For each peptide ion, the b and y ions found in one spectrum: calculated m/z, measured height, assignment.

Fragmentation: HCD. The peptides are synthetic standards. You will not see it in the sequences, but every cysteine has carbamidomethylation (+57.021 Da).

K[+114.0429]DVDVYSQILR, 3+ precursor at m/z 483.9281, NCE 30
[175.119,17] "y(1)"
[288.203,19] "y(2)"
[308.692,6] "y(5)++"
[358.172,10] "b(2)"
[390.224,4] "y(6)++"
[401.287,35] "y(3)"
[457.241,10] "b(3)"
[529.346,37] "y(4)"
[572.267,39] "b(4)"
[616.378,100] "y(5)"
[671.336,70] "b(5)"
[779.441,28] "y(6)"
[834.399,12] "b(6)"
[878.509,2] "y(7)"
[1049.490,2] "b(8)"

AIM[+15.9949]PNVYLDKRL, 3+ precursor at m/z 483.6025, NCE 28
[185.128,25] "b(2)"
[288.203,2] "y(2)"
[322.708,3] "y(5)++"
[332.164,11] "b(3)"
[404.240,4] "y(6)++"
[416.298,22] "y(3)"
[453.774,2] "y(7)++"
[510.795,9] "y(8)++"
[531.325,8] "y(4)"
[559.322,100] "y(9)++"
[632.840,76] "y(10)++"
[642.328,3] "b(6)"
[644.409,9] "y(5)"
[689.382,1] "y(11)++"
[807.472,13] "y(6)"
[906.541,6] "y(7)"
[1020.584,4] "y(8)"
[1117.636,2] "y(9)"

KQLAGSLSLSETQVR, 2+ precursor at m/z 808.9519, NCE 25
[370.245,25] "b(3)"
[441.282,50] "b(4)"
[719.368,50] "y(6)"
[744.904,75] "y(14)++"
[832.452,25] "y(7)"
[919.484,75] "y(8)"
[1032.568,50] "y(9)"
[1119.600,50] "y(10)"
[1176.622,100] "y(11)"
[1247.659,75] "y(12)"
[1360.743,75] "y(13)"

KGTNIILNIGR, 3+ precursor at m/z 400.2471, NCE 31
[175.119,27] "y(1)"
[186.124,1] "b(2)"
[232.140,17] "y(2)"
[287.171,4] "b(3)"
[345.224,17] "y(3)"
[401.214,21] "b(4)"
[459.267,60] "y(4)"
[514.298,66] "b(5)"
[572.352,100] "y(5)"
[627.382,20] "b(6)"
[685.436,10] "y(6)"
[740.466,2] "b(7)"

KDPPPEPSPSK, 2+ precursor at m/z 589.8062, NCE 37
[147.113,8] "y(1)"
[234.145,4] "y(2)"
[244.129,25] "b(2)"
[331.198,23] "y(3)"
[341.182,9] "b(3)"
[371.193,13] "y(7)++"
[418.230,3] "y(4)"
[419.719,100] "y(8)++"
[438.235,3] "b(4)"
[468.245,96] "y(9)++"
[515.282,42] "y(5)"
[644.325,3] "y(6)"
[664.330,5] "b(6)"
[741.378,63] "y(7)"
[838.430,77] "y(8)"
[848.415,3] "b(8)"
[935.483,93] "y(9)"
[1050.510,3] "y(10)"

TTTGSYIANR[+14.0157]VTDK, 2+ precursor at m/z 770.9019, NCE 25
[147.113,16] "y(1)"
[203.103,11] "b(2)"
[262.140,13] "y(2)"
[363.187,7] "y(3)"
[462.256,4] "y(4)"
[547.304,4] "y(9)++"
[590.820,4] "y(10)++"
[619.330,22] "y(11)++"
[669.854,100] "y(12)++"
[697.849,5] "b(13)++"
[720.378,18] "y(13)++"
[724.351,3] "b(7)"
[746.416,19] "y(6)"
[817.453,48] "y(7)"
[930.537,35] "y(8)"
[1079.548,6] "b(10)"
[1093.600,18] "y(9)"
[1178.616,16] "b(11)"
[1180.632,13] "y(10)"
[1237.654,15] "y(11)"
[1279.664,13] "b(12)"
[1338.701,15] "y(12)"
[1394.691,21] "b(13)"

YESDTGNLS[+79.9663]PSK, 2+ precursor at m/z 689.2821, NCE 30
[147.113,11] "y(1)"
[234.145,5] "y(2)"
[293.113,86] "b(2)"
[331.198,29] "y(3)"
[380.145,9] "b(3)"
[498.196,15] "y(4)"
[611.280,5] "y(5)"
[782.344,20] "y(7)"
[883.392,23] "y(8)"
[998.419,15] "y(9)"
[1085.451,100] "y(10)"
[1214.494,9] "y(11)"

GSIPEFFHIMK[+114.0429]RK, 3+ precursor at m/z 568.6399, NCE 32
[145.061,1] "b(2)"
[147.113,1] "y(1)"
[258.145,1] "b(3)"
[303.214,1] "y(2)"
[395.242,2] "y(5)++"
[463.771,6] "y(6)++"
[537.305,6] "y(7)++"
[545.352,3] "y(3)"
[610.840,24] "y(8)++"
[631.309,1] "b(6)"
[675.361,21] "y(9)++"
[676.392,14] "y(4)"
[723.887,100] "y(10)++"
[780.429,3] "y(11)++"
[789.476,11] "y(5)"
[926.535,12] "y(6)"
[1073.604,5] "y(7)"
[1220.672,2] "y(8)"

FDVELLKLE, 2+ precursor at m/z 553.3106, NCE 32
[148.060,20] "y(1)"
[261.145,19] "y(2)"
[263.103,100] "b(2)"
[362.171,18] "b(3)"
[389.239,59] "y(3)"
[491.214,15] "b(4)"
[502.324,24] "y(4)"
[604.298,11] "b(5)"
[615.408,29] "y(5)"
[744.450,41] "y(6)"
[843.519,21] "y(7)"
[958.561,17] "b(8)"

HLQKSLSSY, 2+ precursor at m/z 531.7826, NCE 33
[182.081,78] "y(1)"
[251.150,100] "b(2)"
[269.113,71] "y(2)"
[297.672,4] "b(5)++"
[354.214,12] "b(6)++"
[356.145,14] "y(3)"
[379.209,21] "b(3)"
[397.730,12] "b(7)++"
[441.246,21] "b(8)++"
[507.304,17] "b(4)"
[594.336,14] "b(5)"
[684.356,22] "y(6)"
[707.420,25] "b(6)"
[794.452,29] "b(7)"
[812.415,43] "y(7)"
[881.484,9] "b(8)"
[925.499,34] "y(8)"